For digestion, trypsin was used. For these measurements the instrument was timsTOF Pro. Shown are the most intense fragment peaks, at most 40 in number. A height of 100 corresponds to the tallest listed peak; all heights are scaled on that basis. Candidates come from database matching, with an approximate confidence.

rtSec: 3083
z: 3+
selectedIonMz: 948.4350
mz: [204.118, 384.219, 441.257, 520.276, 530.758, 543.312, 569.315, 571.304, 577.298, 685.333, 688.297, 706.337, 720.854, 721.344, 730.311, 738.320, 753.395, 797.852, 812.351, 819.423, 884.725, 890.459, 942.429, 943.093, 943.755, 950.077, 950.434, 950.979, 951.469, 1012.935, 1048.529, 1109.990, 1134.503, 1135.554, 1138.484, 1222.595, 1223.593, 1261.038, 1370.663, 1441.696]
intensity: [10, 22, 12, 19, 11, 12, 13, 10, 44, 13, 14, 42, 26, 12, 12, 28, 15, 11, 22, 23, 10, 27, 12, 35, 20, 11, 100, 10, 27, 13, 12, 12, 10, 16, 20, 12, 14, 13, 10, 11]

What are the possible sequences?
  PVKDQGQC[Carbamidomethyl]GSC[Carbamidomethyl]WAFSSTGALEGHHAR | secure, 99%

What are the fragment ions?
520.276: y4, 577.298: y5, 685.333: y13++, 706.337: y6, 720.854: y14++, 753.395: b7, 819.423: y7, 890.459: y8, 942.429: p-H2O+++, 1012.935: b19++, 1048.529: y10, 1109.990: y20++, 1135.554: y11, 1138.484: y21++, 1222.595: y12, 1223.593: y12 M+1